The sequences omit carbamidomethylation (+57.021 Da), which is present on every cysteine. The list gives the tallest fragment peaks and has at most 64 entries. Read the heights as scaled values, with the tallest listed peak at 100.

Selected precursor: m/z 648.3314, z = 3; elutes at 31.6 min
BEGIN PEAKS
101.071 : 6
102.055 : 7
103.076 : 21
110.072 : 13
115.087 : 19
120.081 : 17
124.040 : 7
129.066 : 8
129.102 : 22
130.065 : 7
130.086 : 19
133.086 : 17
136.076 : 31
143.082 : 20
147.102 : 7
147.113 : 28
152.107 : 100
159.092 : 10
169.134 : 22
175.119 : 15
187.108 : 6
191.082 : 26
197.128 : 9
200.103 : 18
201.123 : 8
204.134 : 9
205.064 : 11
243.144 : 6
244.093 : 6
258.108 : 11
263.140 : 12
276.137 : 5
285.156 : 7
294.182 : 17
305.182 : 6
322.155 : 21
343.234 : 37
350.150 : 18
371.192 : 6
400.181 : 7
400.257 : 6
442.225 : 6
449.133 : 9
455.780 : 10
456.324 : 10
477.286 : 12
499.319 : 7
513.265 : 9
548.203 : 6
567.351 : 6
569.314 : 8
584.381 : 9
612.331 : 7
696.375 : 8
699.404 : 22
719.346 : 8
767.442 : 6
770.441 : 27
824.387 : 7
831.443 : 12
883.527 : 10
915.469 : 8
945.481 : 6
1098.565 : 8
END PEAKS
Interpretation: AAGAELVGM[Oxidation]EDLADQIK[Crotonyl]K
Estimated confidence: 99%
Modified residues: oxidation on M9 and crotonylation on K17
Calculated mass: 1941.9717 Da
Intensity explained: 35%
Cleavages seen: 11 of 17
From protein: Large ribosomal subunit protein uL1 (rplA, P0A7L2)
Protein positions: 89-106
Protein's organism: Escherichia coli
Precursor neutral mass: 1941.972 Da
Order taken from the database: A4-E5, G8-D11, Q15-I16
Fragment assignments: y2 343.234, y1 147.113, y6 770.441, y5 699.404, y1-18 129.102, b2 143.082, y1-17 130.086, a2 115.087, b3 200.103, internal GAE 258.108, y7 883.527, b6 513.265, y4 584.381, internal GM[Oxidation]ED 449.133, b7 612.331, immonium E 102.055, b5 400.181, immonium Q 101.071, y4-17 567.351, internal GAEL 371.192

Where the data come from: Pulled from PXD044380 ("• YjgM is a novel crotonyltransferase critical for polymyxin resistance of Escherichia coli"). The biological source of the sample is Escherichia coli. Recorded for this sample: material: whole-cell protein; genotype: wild type; extract: crotonyl-lysine peptide enrichment. Proteins were proteolysed with trypsin. Instrument used: Q Exactive. Fragmentation used: HCD.